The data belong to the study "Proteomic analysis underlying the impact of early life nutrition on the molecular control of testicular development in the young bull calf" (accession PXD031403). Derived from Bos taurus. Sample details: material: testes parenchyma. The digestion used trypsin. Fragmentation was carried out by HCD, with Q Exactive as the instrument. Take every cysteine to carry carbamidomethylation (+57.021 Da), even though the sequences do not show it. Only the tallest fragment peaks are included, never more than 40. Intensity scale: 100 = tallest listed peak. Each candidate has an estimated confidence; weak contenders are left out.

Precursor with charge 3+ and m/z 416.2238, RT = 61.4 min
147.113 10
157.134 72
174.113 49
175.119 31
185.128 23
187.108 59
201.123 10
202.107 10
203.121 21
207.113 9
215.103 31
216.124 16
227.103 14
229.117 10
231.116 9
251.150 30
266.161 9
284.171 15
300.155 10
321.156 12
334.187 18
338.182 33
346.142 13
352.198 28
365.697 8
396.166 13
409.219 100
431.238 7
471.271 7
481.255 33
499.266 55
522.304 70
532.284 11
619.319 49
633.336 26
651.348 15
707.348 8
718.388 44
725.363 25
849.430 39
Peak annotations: 157.134 -> internal-LA-CO, 175.119 -> y1, 185.128 -> internal-LA, 227.103 -> internal-PE, 251.150 -> b2, 321.156 -> y2-NH3, 334.187 -> b3-H2O, 338.182 -> y2, 352.198 -> b3, 365.697 -> y6-H2O(2+), 409.219 -> y3, 471.271 -> a4, 481.255 -> b4-H2O, 499.266 -> b4, 522.304 -> y4, 633.336 -> y5-H2O, 651.348 -> y5, 707.348 -> b6-H2O, 725.363 -> b6
Top candidate: LHTFPELAYR, 0.99
Mods: none | Chemical formula: C59H87N15O15 | Theoretical neutral mass: 1245.6506 Da | Explained intensity: 58% | Bonds covered: 8 of 9 | Protein match: Phenylalanine--tRNA ligase beta subunit (FARSB, A0AAA9SPL5) | Protein positions: 296-305 | Protein's organism: Bos taurus | Observed mass: 1245.650 Da